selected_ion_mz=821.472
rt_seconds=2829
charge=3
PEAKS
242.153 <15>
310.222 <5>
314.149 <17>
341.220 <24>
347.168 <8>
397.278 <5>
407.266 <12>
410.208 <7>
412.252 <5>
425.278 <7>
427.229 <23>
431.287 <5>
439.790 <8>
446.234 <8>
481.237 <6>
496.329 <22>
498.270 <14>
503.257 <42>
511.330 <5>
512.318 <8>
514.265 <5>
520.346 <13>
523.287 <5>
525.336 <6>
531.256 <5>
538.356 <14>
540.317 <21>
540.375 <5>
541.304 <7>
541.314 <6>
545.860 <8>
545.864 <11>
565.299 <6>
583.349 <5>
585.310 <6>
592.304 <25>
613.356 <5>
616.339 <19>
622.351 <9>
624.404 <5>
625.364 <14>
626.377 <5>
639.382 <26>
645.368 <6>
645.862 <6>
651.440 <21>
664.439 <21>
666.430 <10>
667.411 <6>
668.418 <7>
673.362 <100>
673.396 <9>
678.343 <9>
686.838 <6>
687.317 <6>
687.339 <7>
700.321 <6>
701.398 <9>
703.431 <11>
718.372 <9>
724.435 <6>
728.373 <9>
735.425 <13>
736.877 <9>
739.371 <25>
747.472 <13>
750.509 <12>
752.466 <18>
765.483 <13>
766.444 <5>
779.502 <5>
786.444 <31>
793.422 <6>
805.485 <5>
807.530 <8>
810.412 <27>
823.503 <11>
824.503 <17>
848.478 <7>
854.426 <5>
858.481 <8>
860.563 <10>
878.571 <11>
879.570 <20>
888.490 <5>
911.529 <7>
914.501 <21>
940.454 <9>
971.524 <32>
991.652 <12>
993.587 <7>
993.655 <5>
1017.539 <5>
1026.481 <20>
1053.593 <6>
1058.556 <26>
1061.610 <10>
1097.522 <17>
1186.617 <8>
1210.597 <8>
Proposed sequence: LQVPIITIIVGEGASGGALGIGVGDR - 99%
PTMs: none; Molecular formula: C109H188N30O34; Bond coverage: 18 of 25; From protein: Acetyl-coenzyme A carboxylase carboxyl transferase subunit alpha (accA, A0ABY0M121); Location: 187-212; Measured neutral mass: 2461.394 Da; Order taken from the database: L1-Q2, P4-I6, G11-E12, G17-A18, G24-R26
What each peak is: 242.153 is b2, 341.220 is b3, 347.168 is y3, 425.278 is internal-PIIT, 446.234 is y4, 503.257 is y5, 538.356 is internal-PIITI, 565.299 is y13 2+, 616.339 is y6, 651.440 is internal-PIITII, 664.439 is b6, 673.362 is y7, 686.838 is y16 2+, 687.339 is y16 2+ iso1, 747.472 is b7-H2O, 765.483 is b7, 786.444 is y8, 860.563 is b8-H2O, 878.571 is b8, 914.501 is y10, 971.524 is y11, 991.652 is b9, 1058.556 is y12, 1186.617 is y14
Likely co-fragmented peptide: NAQLLVLAINQALASEAFSTAGTR, 3+, precursor 820.44. Ions: 427.229 is b4, 592.304 is y6, 639.382 is b6, 739.371 is y7, 752.466 is b7, 810.412 is y8, 823.503 is b8, 1026.481 is y10, 1097.522 is y11, 1210.597 is y12

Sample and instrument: The sample is from Flavobacterium sp. F52. Conditions of this sample: strain: DSM2064 (UW101); material: whole cells; medium: minimal A medium with xyloglucan. Protease: trypsin. Instrument: Orbitrap Fusion.